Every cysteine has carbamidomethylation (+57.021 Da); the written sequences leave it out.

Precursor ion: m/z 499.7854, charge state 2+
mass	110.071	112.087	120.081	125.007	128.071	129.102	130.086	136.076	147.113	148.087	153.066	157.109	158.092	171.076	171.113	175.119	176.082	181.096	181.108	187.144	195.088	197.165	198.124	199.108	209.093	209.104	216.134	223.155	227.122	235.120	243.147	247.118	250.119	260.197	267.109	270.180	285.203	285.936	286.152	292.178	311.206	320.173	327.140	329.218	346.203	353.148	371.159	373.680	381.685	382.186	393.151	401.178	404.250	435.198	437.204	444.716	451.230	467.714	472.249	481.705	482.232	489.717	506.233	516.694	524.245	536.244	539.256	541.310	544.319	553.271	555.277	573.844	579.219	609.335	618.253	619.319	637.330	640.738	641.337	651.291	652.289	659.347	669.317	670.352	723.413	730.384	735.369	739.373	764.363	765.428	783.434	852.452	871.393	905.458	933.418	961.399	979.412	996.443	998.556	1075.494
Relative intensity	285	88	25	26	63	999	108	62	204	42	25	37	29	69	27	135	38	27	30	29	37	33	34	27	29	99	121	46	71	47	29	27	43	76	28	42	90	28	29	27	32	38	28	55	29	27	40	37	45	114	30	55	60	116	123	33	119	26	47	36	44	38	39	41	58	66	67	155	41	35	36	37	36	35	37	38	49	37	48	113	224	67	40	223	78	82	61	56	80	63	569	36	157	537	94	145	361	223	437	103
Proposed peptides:
* SKLEHGSIK | confident
Molecular formula: C43H75N13O14
Error: +0.6 ppm
Explained intensity: 39%
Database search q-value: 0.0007
Precursor neutral mass: 997.556 Da
Residues whose order the peaks leave open: S1-K2, G6-S7
What each peak is: imm H at 110.071, y1-H2O at 129.102, y1-NH3 at 130.086, y1 at 147.113, b2-H2O at 198.124, b2-NH3 at 199.108, b2 at 216.134, y2 at 260.197, b3-H2O at 311.206, b3 at 329.218, y4 at 404.250, y5 at 541.310, y6 at 670.352, b7 at 739.373, y7-H2O at 765.428, y7 at 783.434, b8 at 852.452, precursor at 998.556

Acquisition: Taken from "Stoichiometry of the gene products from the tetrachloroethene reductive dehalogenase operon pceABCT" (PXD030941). Peptides were produced with trypsin as the protease. The spectra were recorded on Orbitrap Exploris 480.